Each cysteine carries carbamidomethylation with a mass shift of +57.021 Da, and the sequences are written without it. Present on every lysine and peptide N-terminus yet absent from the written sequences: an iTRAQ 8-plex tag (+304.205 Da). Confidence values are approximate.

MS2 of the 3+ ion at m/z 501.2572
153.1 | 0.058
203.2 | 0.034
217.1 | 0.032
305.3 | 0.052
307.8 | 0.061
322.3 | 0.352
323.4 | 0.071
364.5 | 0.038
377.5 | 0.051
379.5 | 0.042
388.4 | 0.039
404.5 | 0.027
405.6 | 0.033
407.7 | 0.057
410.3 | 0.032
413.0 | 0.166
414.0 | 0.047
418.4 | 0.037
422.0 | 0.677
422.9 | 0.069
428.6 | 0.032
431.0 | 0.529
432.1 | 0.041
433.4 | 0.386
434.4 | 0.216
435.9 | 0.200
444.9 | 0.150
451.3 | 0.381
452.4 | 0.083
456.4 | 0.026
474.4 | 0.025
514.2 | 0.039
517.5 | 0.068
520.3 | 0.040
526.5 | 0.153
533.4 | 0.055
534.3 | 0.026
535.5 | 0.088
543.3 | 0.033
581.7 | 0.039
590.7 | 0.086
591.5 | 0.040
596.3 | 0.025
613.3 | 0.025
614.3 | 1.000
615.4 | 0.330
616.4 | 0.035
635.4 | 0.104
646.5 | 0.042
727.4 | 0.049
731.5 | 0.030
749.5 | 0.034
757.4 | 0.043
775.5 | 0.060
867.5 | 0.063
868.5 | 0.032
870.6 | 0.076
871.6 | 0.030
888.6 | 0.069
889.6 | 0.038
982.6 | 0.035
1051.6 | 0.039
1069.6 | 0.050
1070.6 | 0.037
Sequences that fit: {"QSDGT(-18.01)LYEFR": 0.80, "QSD(-18.01)GTLYEFR": 0.05}
Fragment matches, assuming the first: 322.3 y2; 451.3 y3; 614.3 y4; 727.4 y5; 364.5 y5(2+); 867.5 y7; 982.6 y8; 1069.6 y9; 535.5 y9(2+); 433.4 b1; 520.3 b2; 635.4 b3; 775.5 b5; 388.4 b5(2+); 888.6 b6; 444.9 b6(2+); 1051.6 b7; 590.7 b8(2+); 596.3 y4-18; 757.4 b5-18; 870.6 b6-18; 435.9 b6-18(2+); 526.5 b7(2+) or y9-18(2+); 452.4 y3 iso1; 615.4 y4 iso1; 868.5 y7 iso1; 871.6 b6-18 iso1; 889.6 b6 iso1; 1070.6 y9 iso1

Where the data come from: Sample origin: Rattus rattus. The sample: material: INS-1E insulinoma cells; strain: INS-1E. Protease: trypsin. Acquired on LTQ Orbitrap Velos with CID. Fragment masses are of low resolution, good to about 0.5 m/z.